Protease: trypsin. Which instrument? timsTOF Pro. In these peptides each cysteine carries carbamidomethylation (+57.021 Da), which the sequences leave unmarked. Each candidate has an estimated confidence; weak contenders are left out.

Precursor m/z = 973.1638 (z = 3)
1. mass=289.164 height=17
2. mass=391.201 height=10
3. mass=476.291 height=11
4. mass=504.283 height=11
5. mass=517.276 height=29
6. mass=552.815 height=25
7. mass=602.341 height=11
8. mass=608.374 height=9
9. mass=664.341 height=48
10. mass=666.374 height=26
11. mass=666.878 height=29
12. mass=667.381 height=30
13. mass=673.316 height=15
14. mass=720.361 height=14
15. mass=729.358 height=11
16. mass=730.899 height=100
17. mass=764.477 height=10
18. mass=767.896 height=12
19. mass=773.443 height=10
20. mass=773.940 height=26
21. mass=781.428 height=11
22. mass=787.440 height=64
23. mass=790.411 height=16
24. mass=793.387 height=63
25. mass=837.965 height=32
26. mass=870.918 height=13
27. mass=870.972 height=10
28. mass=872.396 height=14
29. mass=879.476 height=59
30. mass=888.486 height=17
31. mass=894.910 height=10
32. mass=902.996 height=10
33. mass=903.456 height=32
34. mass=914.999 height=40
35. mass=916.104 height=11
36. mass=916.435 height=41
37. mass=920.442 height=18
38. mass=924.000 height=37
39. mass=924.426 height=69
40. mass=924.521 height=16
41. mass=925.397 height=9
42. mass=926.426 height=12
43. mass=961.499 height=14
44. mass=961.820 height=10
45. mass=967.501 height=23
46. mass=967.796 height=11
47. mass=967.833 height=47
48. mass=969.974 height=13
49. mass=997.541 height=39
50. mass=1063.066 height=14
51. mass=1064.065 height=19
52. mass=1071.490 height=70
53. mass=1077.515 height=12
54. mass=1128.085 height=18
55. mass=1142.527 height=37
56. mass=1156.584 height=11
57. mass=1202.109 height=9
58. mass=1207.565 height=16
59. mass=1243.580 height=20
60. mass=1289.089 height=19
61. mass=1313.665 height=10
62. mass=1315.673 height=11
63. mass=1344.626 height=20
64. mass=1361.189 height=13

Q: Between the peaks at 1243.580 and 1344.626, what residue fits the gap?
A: The residue matching the gap of 101.046 is threonine (T), residue mass 101.048.

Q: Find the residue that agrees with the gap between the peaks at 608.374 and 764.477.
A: The two peaks differ by 156.103; this matches arginine (R), residue mass 156.101.

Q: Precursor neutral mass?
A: 2916.470 Da, obtained as 3 × (m/z − 1.00728).

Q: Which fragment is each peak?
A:
y2: 289.164
y4: 517.276
y5: 664.341
y6: 793.387
y7: 924.426
y8: 1071.490
y9: 1142.527
y10: 1243.580
y11: 1344.626
y12++: 729.358
y18++: 1077.515
y23++: 1361.189
b6: 608.374
b7: 764.477
b10++: 552.815
b11++: 602.341
b12++: 666.374
b13++: 730.899
b14++: 787.440
b15++: 837.965
b16++: 888.486
b17++: 924.000
b18++: 997.541
b19++: 1063.066
y12-H2O++: 720.361
b16-H2O++: 879.476
b17-H2O++: 914.999
precursor-NH3+++: 967.501
b12++ 13C: 666.878
b12++ 13C2: 667.381
precursor-NH3+++ 13C: 967.833

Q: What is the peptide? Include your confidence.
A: PVVAQLRPDQVQEITTAFMEFDINR [very high]

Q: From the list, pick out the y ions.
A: y2, y4, y5, y6, y7, y8, y9, y10, y11, y12, y18 and y23.

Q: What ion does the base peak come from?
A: Ion b13++ is the peak at m/z 730.899: the first 13 residues (PVVAQLRPDQVQE), charge 2+.

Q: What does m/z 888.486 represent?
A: Peak m/z 888.486 -> b16++: the first 16 residues (PVVAQLRPDQVQEITT), charge 2+.

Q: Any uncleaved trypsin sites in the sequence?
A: None.